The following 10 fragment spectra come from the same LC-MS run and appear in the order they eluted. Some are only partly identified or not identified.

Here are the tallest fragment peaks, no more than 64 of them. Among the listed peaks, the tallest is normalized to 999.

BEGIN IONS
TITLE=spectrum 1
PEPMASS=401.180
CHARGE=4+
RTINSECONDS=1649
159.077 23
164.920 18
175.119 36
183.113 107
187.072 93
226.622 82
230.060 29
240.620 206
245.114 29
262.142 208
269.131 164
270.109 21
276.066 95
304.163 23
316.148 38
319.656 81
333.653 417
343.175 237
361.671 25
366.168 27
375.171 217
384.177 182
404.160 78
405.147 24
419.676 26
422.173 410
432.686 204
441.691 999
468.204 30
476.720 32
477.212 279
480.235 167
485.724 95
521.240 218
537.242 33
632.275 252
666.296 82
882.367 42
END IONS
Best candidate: RADHGETDAQVC(+57.02)DK
Confidence: confident, 99%
Cleavages seen: 10 of 13
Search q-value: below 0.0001
Annotated peaks: 159.077 [internal AD-CO]; 187.072 [internal AD]; 240.620 [b4^2]; 245.114 [y2-NH3]; 262.142 [y2]; 269.131 [b5^2]; 276.066 [internal C(+57.02)D]; 316.148 [y5-H2O^2]; 333.653 [b6^2]; 343.175 [b3]; 375.171 [b7-H2O^2]; 384.177 [b7^2]; 404.160 [y3-H2O]; 405.147 [y3-NH3]; 422.173 [y3]; 432.686 [b8-H2O^2]; 441.691 [b8^2]; 468.204 [b9-H2O^2]; 477.212 [b9^2]; 480.235 [b4]; 521.240 [y4]; 632.275 [y5-NH3]; 666.296 [b6]; 882.367 [b8]

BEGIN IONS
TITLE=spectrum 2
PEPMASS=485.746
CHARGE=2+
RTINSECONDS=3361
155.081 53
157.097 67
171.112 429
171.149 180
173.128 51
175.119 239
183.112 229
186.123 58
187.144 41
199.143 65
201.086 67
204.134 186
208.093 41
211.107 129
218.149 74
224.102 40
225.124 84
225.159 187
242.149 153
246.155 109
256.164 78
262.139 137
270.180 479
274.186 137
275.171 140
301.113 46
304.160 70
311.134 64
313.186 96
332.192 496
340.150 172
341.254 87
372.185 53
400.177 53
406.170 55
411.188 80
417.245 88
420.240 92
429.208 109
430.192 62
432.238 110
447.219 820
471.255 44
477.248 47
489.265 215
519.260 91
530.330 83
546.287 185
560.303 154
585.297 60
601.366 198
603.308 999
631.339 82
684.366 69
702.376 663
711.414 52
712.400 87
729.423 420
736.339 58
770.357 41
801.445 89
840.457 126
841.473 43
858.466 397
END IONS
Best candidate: (-17.03)-QVEAAGGIDK
Confidence: probable, 90%
Cleavages seen: 5 of 9
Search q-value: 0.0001
Annotated peaks: 183.112 [a2]; 211.107 [b2]; 262.139 [y2]; 340.150 [b3]; 372.185 [y8-NH3^2]; 411.188 [b4]; 471.255 [y5-H2O]; 489.265 [y5]; 560.303 [y6]; 631.339 [y7]

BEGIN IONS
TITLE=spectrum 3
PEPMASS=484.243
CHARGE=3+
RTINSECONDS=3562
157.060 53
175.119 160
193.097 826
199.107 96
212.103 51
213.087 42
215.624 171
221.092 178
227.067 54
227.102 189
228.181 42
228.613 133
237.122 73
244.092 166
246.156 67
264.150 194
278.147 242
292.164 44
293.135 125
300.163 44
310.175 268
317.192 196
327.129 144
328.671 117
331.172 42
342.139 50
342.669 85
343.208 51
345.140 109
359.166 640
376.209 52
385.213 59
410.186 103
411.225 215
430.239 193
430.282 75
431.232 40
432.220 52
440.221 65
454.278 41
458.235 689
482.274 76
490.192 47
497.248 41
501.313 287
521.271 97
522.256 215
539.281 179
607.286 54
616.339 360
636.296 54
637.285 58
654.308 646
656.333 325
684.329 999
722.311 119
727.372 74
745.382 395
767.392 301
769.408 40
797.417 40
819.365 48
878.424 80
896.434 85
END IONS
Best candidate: SDRVPEIDQTYK
Confidence: confident, 99%
Cleavages seen: 8 of 11
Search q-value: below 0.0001
Annotated peaks: 199.107 [internal PE-CO]; 227.102 [internal PE]; 244.092 [internal DQ]; 278.147 [b5^2]; 292.164 [y2-H2O]; 310.175 [y2]; 327.129 [internal DQT-H2O]; 331.172 [a3]; 342.139 [b3-NH3]; 342.669 [b6^2]; 345.140 [internal DQT]; 359.166 [b3]; 411.225 [y3]; 430.239 [a4]; 440.221 [b4-H2O]; 458.235 [b4]; 482.274 [internal RVPE]; 497.248 [y8^2]; 521.271 [y4-H2O]; 522.256 [y4-NH3]; 539.281 [y4]; 636.296 [y5-H2O]; 637.285 [y5-NH3]; 654.308 [y5]; 656.333 [a6]; 684.329 [b6]; 767.392 [y6]; 797.417 [b7]; 878.424 [y7-H2O]; 896.434 [y7]

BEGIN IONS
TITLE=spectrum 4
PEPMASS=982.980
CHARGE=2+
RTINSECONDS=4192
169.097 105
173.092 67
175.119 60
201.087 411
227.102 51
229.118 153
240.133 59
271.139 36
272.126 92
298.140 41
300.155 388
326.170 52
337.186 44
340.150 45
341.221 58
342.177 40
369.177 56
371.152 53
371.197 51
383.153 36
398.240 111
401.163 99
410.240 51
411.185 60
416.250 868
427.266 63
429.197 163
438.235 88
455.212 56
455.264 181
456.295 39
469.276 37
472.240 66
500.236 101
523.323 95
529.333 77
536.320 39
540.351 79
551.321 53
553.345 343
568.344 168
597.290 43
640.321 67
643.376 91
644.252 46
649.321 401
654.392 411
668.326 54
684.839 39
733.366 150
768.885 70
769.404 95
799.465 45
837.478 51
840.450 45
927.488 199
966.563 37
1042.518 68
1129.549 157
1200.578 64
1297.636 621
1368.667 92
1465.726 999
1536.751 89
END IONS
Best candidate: no reliable match

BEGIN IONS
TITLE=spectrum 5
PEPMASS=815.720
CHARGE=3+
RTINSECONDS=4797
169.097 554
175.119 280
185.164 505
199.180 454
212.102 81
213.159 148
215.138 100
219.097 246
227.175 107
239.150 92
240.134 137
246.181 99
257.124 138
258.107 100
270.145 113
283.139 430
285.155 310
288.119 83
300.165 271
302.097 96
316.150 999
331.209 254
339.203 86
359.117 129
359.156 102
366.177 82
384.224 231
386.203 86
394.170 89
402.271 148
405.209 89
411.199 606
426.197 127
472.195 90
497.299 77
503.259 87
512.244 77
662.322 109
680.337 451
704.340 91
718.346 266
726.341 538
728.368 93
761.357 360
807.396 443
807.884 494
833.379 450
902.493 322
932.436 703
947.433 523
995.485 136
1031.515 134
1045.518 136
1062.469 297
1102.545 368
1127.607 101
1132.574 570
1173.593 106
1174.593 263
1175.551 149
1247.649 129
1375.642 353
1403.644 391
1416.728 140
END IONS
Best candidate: no peptide assigned
Some peaks fit a peptide that may have been co-isolated: LLDDAGIVDTNGDGVR, 2+, precursor 815.41. Ions: 175.119 [y1]; 227.175 [b2]; 331.209 [y3]; 503.259 [y5]; 718.346 [y7]; 833.379 [y8]; 1102.545 [y11]; 1173.593 [y12]; 1403.644 [y14]

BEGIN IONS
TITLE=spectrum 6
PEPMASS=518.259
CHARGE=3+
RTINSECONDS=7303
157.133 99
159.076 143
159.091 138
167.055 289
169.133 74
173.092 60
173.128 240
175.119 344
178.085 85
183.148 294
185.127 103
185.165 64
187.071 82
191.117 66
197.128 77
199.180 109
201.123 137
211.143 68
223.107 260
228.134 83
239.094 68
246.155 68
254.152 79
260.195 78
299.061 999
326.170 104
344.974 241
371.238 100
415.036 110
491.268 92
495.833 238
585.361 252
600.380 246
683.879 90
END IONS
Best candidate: no reliable match

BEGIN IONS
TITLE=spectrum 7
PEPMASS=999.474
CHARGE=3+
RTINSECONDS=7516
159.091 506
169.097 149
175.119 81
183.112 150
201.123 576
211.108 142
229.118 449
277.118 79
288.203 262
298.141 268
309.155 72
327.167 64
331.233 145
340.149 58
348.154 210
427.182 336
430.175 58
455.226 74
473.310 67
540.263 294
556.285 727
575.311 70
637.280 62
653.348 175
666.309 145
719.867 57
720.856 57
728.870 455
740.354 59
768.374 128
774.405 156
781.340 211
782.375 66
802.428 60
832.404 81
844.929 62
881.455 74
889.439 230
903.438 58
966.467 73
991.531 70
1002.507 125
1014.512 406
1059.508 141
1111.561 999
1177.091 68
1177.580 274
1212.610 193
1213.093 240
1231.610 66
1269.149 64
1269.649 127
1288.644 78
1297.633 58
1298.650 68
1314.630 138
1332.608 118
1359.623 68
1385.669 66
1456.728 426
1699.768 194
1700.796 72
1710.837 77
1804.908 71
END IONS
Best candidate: EVLSGM(+15.99)GLHLGMDVEDWPPDNIEDLAK
Confidence: possible, 45%
Other candidates: EVLSGMGLHLGM(+15.99)DVEDWPPDNIEDLAK (possible, 40%)
Annotated peaks (top candidate): 159.091 [imm(W)]; 201.123 [a2]; 211.108 [b2-H2O]; 229.118 [b2]; 331.233 [y3]; 556.285 [y10^2]; 666.309 [internal PPDNIE]; 802.428 [y7]; 1014.512 [y9]; 1111.561 [y10]; 1297.633 [y11]; 1699.768 [b16]

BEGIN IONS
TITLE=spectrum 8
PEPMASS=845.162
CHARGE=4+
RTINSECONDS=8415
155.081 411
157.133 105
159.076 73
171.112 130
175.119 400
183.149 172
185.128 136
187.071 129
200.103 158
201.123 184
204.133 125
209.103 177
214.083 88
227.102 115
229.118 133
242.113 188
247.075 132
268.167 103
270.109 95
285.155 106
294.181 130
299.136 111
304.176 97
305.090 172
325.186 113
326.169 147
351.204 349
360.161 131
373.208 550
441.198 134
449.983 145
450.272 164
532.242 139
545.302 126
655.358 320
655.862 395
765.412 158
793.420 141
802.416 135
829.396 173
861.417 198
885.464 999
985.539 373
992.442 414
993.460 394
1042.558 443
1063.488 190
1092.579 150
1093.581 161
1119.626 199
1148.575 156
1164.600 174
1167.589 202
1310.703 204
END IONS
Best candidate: HALYSSDAFAQSC(+57.02)GLPGSPIDDLAAFHVVFGK
Confidence: possible, 60%
Other candidates: another sequence or form (possible, 40%)
Annotated peaks: 204.133 [y2]; 209.103 [b2]; 242.113 [internal PGS]; 268.167 [internal GLP]; 304.176 [b3-H2O]; 305.090 [internal SC(+57.02)G]; 325.186 [internal GLPG]; 326.169 [internal PID]; 351.204 [y3]; 441.198 [internal PIDD]; 450.272 [y4]; 532.242 [b10^2]; 885.464 [y17^2]; 992.442 [b9]; 1063.488 [b10]

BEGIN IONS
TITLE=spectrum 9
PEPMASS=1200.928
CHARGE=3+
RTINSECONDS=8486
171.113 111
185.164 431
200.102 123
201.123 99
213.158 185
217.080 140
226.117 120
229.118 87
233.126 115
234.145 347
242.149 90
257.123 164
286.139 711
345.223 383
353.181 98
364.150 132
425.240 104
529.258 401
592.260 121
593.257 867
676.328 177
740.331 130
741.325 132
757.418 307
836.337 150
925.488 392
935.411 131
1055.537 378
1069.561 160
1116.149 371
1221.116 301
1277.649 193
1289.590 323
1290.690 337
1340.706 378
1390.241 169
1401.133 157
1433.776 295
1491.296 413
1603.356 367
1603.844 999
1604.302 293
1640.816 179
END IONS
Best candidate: VIDEDTFDLITTEPYPLVLHTATYIFPM(+15.99)DSK
Confidence: possible, 60%
Other candidates: another sequence or form (possible, 40%)
Annotated peaks: 185.164 [a2]; 213.158 [b2]; 234.145 [y2]; 364.150 [internal DTF]; 529.258 [y5-CH4SO]; 593.257 [y5]; 676.328 [y6-CH4SO]; 740.331 [y6]; 935.411 [b8]; 1289.590 [y11]

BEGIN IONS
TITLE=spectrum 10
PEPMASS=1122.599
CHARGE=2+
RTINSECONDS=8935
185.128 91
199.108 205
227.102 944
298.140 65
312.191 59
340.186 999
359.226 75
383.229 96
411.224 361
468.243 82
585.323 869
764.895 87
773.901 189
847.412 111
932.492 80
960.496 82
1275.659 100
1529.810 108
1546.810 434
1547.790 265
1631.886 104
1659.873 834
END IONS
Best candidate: LPWTPDHILSDLTGIPELAGV
Confidence: probable, 90%
Cleavages seen: 6 of 20
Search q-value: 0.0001
Annotated peaks: 185.128 [internal LA]; 199.108 [internal TP]; 227.102 [internal PE]; 340.186 [internal IPE]; 359.226 [y4]; 411.224 [internal PELA]; 468.243 [internal PELAG]; 585.323 [y6]; 764.895 [b14-H2O^2]; 773.901 [b14^2]; 847.412 [b7]; 960.496 [b8]; 1275.659 [b11]; 1546.810 [b14]; 1631.886 [y16-H2O]; 1659.873 [b15]

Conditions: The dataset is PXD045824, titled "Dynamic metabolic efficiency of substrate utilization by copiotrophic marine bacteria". The study's record names Alteromonas macleodii and Ruegeria pomeroyi DSS-3. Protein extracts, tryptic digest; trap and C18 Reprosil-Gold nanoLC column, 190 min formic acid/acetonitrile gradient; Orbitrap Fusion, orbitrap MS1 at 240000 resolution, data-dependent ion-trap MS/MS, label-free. Conditions of this sample: strain: DSS-3; material: cells; medium: acetate. The enzyme used for digestion was trypsin. Data acquired on Orbitrap Fusion.